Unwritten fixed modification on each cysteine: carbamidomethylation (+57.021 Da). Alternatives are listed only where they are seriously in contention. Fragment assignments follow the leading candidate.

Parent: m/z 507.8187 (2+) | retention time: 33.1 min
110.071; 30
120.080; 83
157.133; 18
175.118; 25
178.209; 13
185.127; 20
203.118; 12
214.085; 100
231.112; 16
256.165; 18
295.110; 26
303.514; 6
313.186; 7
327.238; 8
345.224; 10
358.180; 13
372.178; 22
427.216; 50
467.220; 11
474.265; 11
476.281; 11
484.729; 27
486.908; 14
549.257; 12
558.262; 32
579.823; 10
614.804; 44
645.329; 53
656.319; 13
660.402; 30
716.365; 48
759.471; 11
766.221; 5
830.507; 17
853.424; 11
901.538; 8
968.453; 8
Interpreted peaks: y1 (175.118), y4 (476.281), y6 (660.402), y7 (759.471), y8 (830.507), y9 (901.538), b2 (185.127), b3 (256.165), a2 (157.133)
Candidate peptides:
  IAAVALTVTR: very strong, 99%
PTMs: none
Elemental formula: C45H83N13O13
Measured neutral mass: 1013.623 Da
Stretches of unproven order: A5-L6, T7-T9
Apparently also in the isolation window: FM[Oxidation]IFDHAGNEVAR/3 at m/z 508.24, with b2 (295.110), y3 (345.224), y4 (474.265), y6 (645.329), y7 (716.365), y8 (853.424), y9 (968.453)

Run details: Protease: trypsin. Measured on Orbitrap Fusion Lumos (HCD).